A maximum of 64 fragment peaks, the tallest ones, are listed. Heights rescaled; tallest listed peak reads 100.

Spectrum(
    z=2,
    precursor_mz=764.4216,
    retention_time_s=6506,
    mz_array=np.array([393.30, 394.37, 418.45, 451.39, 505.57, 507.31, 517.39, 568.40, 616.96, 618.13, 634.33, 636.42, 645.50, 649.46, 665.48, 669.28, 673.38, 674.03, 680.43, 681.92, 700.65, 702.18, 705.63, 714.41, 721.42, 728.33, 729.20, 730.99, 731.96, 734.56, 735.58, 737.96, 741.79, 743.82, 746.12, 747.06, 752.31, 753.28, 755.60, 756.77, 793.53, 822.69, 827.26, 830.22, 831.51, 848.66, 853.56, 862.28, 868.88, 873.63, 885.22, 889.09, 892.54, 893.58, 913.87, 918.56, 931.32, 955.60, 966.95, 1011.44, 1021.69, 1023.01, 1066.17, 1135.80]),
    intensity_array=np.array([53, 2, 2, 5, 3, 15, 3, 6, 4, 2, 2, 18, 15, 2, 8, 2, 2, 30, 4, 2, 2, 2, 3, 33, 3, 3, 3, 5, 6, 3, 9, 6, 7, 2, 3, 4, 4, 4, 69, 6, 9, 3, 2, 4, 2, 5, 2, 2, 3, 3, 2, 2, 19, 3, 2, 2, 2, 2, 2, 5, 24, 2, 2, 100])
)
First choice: [TMTpro]-LVYLVENPGGY
ID confidence: 99%
Precursor error: -1.2 ppm
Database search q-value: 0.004
From protein: Transferrin receptor protein 1 (TFRC, P02786)
Position in protein: 209-219
Neutral mass: 1526.829 Da
Residues the ladder does not order: P8-Y11
Explained peaks:
- 393.30: y(4)
- 507.31: y(5)
- 636.42: y(6)
- 735.58: y(7)
- 1011.44: y(9)
- 418.45: b(1)
- 517.39: b(2)
- 680.43: b(3)
- 793.53: b(4)
- 892.54: b(5)
- 1021.69: b(6)
- 1135.80: b(7)
- 755.60: precursor-H2O++
- 394.37: y(4) isotope
- 893.58: b(5) isotope

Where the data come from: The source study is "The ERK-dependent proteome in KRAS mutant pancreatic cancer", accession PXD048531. Organism: Homo sapiens. Experimental condition: material: cultured cells; health: pancreatic ductal adenocarcinoma (KRAS mutant); extract: total peptides (global proteome); multiplexed conditions: SCH772984 1 uM vs vehicle (DMSO), 1 h and 24 h; fraction: 8. Digestion protease: trypsin. Measured on Orbitrap Fusion Lumos (CID). Fragment masses are of low resolution, good to about 0.5 m/z.